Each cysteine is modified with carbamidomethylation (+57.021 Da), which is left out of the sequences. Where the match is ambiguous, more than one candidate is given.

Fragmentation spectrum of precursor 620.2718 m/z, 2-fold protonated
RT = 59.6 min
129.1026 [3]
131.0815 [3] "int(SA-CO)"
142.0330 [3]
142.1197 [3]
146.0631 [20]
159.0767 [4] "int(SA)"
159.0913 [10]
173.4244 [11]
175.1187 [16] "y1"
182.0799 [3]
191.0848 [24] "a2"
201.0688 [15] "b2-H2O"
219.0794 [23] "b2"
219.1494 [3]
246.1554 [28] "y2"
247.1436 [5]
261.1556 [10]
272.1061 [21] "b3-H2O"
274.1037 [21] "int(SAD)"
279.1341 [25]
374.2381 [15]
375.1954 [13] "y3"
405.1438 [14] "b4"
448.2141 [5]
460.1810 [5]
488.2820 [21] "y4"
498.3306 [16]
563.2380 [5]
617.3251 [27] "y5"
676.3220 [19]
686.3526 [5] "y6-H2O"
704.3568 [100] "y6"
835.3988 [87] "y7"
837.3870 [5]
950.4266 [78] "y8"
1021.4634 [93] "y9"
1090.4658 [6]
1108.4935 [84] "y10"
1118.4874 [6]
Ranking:
* MSADMSEIEAR (99%)
PTMs: none
Theoretical neutral mass: 1238.5271 Da
Precursor mass error: +1.6 ppm
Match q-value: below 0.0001
Neutral mass: 1238.529 Da

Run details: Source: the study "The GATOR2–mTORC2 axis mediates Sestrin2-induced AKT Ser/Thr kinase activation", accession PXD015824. The origin of the sample is Homo sapiens. HepG2 lysates (CHAPS buffer) Flag-bead pull-down, on-bead reduction, alkylation, trypsin digestion, C18 desalting; nano-LC on 50 cm PepMap C18, 180 min gradient; Orbitrap Fusion, data-dependent CID MS/MS, top speed. Experimental condition: strain: HepG2; material: cell lysate; extract: anti-Flag pull-down; time: 24 h after adenovirus. Protein digestion was performed with trypsin. The mass spectrometer used was Orbitrap Fusion, with HCD as the fragmentation method.